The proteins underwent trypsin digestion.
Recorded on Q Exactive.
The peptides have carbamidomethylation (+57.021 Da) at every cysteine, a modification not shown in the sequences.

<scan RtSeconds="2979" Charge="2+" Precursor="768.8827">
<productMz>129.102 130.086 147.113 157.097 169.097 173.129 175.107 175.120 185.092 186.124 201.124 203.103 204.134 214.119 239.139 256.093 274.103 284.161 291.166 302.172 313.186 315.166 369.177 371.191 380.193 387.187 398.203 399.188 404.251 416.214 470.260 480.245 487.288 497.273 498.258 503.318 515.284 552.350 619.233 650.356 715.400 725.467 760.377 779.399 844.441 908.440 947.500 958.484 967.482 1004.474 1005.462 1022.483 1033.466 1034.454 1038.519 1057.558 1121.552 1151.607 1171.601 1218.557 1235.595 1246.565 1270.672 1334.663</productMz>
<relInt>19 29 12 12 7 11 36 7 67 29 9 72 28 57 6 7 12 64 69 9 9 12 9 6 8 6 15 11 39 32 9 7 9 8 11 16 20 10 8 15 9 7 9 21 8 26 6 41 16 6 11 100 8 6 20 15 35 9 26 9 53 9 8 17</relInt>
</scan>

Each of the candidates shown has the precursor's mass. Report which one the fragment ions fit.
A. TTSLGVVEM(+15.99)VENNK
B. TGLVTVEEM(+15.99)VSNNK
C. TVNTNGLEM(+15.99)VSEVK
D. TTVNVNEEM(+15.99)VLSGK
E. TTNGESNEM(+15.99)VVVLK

(D)

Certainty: confident
Fragment annotation:
  147.113 y(1)
  204.134 y(2)
  291.166 y(3)
  404.251 y(4)
  503.318 y(5)
  650.356 y(6)
  779.399 y(7)
  908.440 y(8)
  1022.483 y(9)
  1121.552 y(10)
  1235.595 y(11)
  1334.663 y(12)
  203.103 b(2)
  302.172 b(3)
  416.214 b(4)
  515.284 b(5)
  1034.454 b(9)
  129.102 y(1)-H2O
  130.086 y(1)-NH3
  186.124 y(2)-H2O
  715.400 y(7)-CH4SO
  844.441 y(8)-CH4SO
  958.484 y(9)-CH4SO
  1004.474 y(9)-H2O
  1005.462 y(9)-NH3
  1057.558 y(10)-CH4SO
  1171.601 y(11)-CH4SO
  1218.557 y(11)-NH3
  1270.672 y(12)-CH4SO
  185.092 b(2)-H2O
  284.161 b(3)-H2O
  398.203 b(4)-H2O
  399.188 b(4)-NH3
  497.273 b(5)-H2O
  498.258 b(5)-NH3
  175.107 a(2)
  487.288 a(5)
  760.377 precursor-NH3(2+)
  173.129 internal-TV-CO
  201.124 internal-TV
  214.119 internal-VN
  313.186 internal-VNV
  315.166 internal-TVN
Probably co-isolated: DGTLLASYTTRPDK/2 at m/z 769.40, with b(3) 274.103, b(4) 387.187, y(8) 967.482, y(9) 1038.519, y(10) 1151.607